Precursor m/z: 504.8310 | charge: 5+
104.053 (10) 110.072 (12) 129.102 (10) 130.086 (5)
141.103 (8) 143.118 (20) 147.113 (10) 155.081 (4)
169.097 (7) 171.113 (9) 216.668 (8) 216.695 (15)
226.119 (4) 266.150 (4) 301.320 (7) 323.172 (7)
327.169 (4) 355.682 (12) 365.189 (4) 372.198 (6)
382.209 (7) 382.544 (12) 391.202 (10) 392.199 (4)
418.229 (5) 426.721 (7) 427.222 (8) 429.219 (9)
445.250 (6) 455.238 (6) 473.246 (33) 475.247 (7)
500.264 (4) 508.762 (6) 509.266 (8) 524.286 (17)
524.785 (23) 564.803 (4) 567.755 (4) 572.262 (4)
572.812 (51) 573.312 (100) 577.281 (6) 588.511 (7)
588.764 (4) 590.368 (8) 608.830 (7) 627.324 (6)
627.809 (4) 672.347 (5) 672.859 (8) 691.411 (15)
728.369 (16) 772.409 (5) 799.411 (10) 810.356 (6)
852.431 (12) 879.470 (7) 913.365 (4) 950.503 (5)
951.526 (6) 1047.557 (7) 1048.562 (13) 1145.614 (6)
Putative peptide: AVGRLEAVSHTSDM[Oxidation]HCGYGDSPSK (prob. 60%) or none of these (prob. 40%)
Precursor neutral mass: 2519.119 Da
Ion assignments:
m/z 104.05: imm. M
m/z 110.07: imm. H
m/z 129.10: y1-18
m/z 130.09: y1-17
m/z 143.12: a2
m/z 147.11: y1
m/z 171.11: b2
m/z 418.23: y4
m/z 572.26: y6-18
m/z 810.36: y8
m/z 913.37: y9

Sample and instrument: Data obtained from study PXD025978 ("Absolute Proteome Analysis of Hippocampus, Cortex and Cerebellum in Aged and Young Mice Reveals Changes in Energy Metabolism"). Derived from Mus musculus. Sample conditions: strain: C57BL/10J; extract: SDS lysate, MED FASP LysC and trypsin digest. The peptides result from digestion with trypsin. Precursors were fragmented using HCD; instrument: Q Exactive HF.